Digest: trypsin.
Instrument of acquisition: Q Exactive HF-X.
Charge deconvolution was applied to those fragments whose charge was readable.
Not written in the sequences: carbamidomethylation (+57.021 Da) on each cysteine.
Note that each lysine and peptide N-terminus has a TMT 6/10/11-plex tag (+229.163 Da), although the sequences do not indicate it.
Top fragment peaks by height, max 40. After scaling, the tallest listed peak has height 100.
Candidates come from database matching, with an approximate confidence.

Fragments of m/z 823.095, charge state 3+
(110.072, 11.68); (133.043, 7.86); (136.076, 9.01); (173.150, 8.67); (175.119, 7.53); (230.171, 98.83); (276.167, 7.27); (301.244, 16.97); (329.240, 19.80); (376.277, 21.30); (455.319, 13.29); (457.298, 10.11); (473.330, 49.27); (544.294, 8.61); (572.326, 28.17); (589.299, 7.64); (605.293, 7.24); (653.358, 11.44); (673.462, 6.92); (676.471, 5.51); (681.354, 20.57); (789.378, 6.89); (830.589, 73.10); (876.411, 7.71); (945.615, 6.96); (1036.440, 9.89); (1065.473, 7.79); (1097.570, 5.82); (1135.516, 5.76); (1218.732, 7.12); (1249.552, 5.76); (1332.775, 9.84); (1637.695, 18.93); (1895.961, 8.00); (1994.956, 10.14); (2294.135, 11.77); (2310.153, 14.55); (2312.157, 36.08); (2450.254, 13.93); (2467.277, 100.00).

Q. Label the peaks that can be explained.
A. 376.277 (y1 +K), 473.330 (y2 +P), 830.589 (y3 +K), 945.615 (y4 +D), 1218.732 (y6 +CL), 1332.775 (y7 +N), 1895.961 (y12), 329.240 (b1 +V), 457.298 (b2 +Q), 572.326 (b3 +D), 789.378 (b5 +CG), 876.411 (b6 +S), 1036.440 (b7 +C), 1135.516 (b8 +V), 1249.552 (b9 +N), 1637.695 (b12 +CLD), 1994.956 (b13 +K), 455.319 (y2-H2O), 301.244 (a1), 2467.277 (prec), 133.043 (imm C(cam)), 230.171 (cleaved tag)

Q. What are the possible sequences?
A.
- VQDCGSCVNCLDKPK (0.99)

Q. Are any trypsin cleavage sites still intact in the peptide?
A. Missed cleavages: none.

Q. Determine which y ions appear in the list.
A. y1, y2, y3, y4, y6, y7 and y12.